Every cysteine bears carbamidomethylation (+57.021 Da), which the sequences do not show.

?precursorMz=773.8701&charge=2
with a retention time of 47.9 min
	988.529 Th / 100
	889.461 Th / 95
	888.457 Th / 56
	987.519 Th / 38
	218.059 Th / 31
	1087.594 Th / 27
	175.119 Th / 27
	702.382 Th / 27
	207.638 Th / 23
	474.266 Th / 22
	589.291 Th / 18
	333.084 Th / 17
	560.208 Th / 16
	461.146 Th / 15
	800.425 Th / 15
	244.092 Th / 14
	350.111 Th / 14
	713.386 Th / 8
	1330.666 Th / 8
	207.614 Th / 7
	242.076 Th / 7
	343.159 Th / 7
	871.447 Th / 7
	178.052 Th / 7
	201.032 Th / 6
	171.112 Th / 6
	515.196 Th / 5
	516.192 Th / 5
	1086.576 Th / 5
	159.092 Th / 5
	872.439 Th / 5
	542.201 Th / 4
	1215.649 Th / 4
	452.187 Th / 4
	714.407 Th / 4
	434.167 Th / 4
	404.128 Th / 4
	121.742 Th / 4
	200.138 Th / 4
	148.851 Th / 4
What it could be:
#1 GCDQVVWLDAVER (0.99)
Elemental formula: C66H103N19O22S
Precursor mass error: +0.7 ppm
Explained intensity: 45%
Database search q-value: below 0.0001
Observed mass: 1545.726 Da
Peaks accounted for:
* 159.092 = immonium W
* 171.112 = int(AV)
* 175.119 = y1
* 218.059 = b2
* 244.092 = int(DQ)
* 333.084 = b3
* 343.159 = int(DQV)
* 461.146 = b4
* 474.266 = y4
* 542.201 = b5-H2O
* 560.208 = b5
* 589.291 = y5
* 702.382 = y6
* 888.457 = y7
* 987.519 = y8
* 1086.576 = y9

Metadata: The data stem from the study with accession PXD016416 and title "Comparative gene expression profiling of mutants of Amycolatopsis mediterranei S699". Origin (species): Amycolatopsis mediterranei S699. The proteins underwent trypsin digestion. Instrument for these spectra: Q Exactive.